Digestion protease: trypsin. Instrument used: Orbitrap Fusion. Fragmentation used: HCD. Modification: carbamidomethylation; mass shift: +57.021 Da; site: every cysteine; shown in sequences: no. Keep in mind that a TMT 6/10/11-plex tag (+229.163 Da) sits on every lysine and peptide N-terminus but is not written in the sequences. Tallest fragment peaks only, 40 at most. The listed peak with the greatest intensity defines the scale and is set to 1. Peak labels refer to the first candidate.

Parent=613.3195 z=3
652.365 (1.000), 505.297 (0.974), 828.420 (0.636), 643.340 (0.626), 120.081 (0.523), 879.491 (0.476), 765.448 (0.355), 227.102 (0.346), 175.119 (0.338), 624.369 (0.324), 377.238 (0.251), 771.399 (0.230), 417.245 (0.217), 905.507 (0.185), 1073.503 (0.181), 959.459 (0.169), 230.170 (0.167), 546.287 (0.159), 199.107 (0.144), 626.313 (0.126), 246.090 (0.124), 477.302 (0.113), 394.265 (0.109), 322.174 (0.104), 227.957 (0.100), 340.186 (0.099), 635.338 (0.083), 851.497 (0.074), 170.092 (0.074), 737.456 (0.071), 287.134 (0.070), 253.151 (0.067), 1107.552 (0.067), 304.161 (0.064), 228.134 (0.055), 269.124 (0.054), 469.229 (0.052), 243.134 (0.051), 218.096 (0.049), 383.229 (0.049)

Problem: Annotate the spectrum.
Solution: 652.365 [b3]; 505.297 [b2]; 828.420 [y8]; 643.340 [y5]; 120.081 [imm. F]; 879.491 [b5]; 765.448 [b4]; 227.102 [internal PE]; 175.119 [y1]; 624.369 [a3]; 377.238 [b1]; 771.399 [y7]; 417.245 [y3]; 1073.503 [y10]; 959.459 [y9]; 230.170 [intact tag]; 546.287 [y4]; 199.107 [internal PE-CO]; 626.313 [y5-NH3]; 246.090 [internal NM]; 477.302 [a2]; 322.174 [y5 2+]; 340.186 [internal PEI]; 635.338 [b3-NH3]; 851.497 [a5]; 737.456 [a4]; 287.134 [y2-NH3]; 1107.552 [b8-NH3]; 304.161 [y2]; 228.134 [internal LN]; 469.229 [internal PEIE]; 243.134 [internal EI]; 218.096 [internal NM-CO]

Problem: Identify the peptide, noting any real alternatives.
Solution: FQFLNMGGAPEIER (firm, 99%)

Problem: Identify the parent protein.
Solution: Dilute class unconventional myosin, isoform C (didum, A1Z6Z8), residues 287 to 300; number of other genes with the same peptide: 1.